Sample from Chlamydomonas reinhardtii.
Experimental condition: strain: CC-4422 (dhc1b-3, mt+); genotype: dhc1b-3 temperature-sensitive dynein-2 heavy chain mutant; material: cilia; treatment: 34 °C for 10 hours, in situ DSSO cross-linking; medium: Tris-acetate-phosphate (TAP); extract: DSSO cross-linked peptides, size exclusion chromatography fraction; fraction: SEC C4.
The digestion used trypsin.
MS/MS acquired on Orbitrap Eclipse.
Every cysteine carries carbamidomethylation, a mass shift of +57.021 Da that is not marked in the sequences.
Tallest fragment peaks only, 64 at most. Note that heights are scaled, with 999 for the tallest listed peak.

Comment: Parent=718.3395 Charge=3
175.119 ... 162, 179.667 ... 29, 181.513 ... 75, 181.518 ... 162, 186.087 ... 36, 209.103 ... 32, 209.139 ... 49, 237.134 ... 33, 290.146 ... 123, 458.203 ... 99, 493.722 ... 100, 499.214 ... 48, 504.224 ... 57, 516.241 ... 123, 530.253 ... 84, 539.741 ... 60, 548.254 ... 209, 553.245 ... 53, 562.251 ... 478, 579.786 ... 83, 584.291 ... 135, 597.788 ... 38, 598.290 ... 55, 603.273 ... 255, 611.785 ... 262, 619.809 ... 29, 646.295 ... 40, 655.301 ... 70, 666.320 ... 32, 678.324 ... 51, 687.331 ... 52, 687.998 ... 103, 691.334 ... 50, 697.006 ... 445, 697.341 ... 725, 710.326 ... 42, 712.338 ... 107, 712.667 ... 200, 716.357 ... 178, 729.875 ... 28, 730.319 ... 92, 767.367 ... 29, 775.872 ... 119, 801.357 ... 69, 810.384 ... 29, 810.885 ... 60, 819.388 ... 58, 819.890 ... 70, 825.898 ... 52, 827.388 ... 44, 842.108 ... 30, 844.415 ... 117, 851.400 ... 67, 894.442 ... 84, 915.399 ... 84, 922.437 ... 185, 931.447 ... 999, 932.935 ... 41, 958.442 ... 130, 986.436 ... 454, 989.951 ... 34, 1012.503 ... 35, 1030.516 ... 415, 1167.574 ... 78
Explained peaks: 175.12 y_1; 290.15 y_2; 516.24 y_4; 603.27 y_5; 716.36 y_6; 844.42 y_7; 931.45 y_8; 1030.52 y_9; 1167.57 y_10; 584.29 y_10++; 619.81 y_11++; 504.22 b_4; 730.32 b_6; 801.36 b_7; 915.40 b_8; 458.20 b_8++; 986.44 b_9; 493.72 b_9++; 562.25 b_10++; 611.79 b_11++; 655.30 b_12++; 775.87 b_14++; 819.39 b_15++; 989.95 b_18++; 499.21 y_4-NH3; 827.39 y_7-NH3; 1012.50 y_9-H2O; 666.32 b_6-CH4SO; 851.40 b_8-CH4SO; 922.44 b_9-CH4SO; 553.25 b_10-H2O++; 646.30 b_12-H2O++; 710.33 b_13-H2O++; 810.38 b_15-H2O++; 958.44 a_9; 697.01 parent-CH4SO+++; 712.67 parent-NH3+++; 186.09 internal AN; 209.10 internal AH; 209.14 internal HV-CO; 237.13 internal HV; 697.34 parent-CH4SO+++ isotope; 819.89 b_15++ isotope
Likeliest peptide: M(+15.99)REAPEANAHVSQLSPEDR (99%)
Modified residues: oxidation on M1; Molecular formula: C87H141N29O33S; Precursor mass error: -0.0 ppm; Backbone bonds with an ion: 13 of 18; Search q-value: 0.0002; Precursor neutral mass: 2151.997 Da